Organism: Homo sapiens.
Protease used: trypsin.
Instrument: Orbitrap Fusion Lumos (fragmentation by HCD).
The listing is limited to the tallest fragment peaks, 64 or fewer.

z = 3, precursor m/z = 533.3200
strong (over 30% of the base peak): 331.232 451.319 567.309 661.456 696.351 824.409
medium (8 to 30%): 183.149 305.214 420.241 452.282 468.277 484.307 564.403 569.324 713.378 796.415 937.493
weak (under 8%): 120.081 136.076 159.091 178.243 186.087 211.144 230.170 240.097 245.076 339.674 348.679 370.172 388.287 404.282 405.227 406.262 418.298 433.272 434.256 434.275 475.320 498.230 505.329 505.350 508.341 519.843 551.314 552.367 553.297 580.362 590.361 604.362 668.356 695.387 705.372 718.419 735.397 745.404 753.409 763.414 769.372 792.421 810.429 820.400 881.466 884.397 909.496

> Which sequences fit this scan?
[+304.2071]-FDEQLPIK[+304.2071]
Est. probability: 0.99

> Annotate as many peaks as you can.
[(120.081, "imm(F)"), (183.149, "internal-LP-CO"), (211.144, "internal-LP"), (245.076, "internal-DE"), (305.214, "intact tag"), (331.232, "y3^2+"), (451.319, "y1"), (452.282, "b1"), (564.403, "y2"), (567.309, "b2"), (661.456, "y3"), (668.356, "a3"), (696.351, "b3"), (796.415, "a4"), (824.409, "b4"), (909.496, "a5"), (937.493, "b5")]

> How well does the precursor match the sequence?
Using the theoretical m/z of 533.3197, one obtains an error of +0.6 ppm.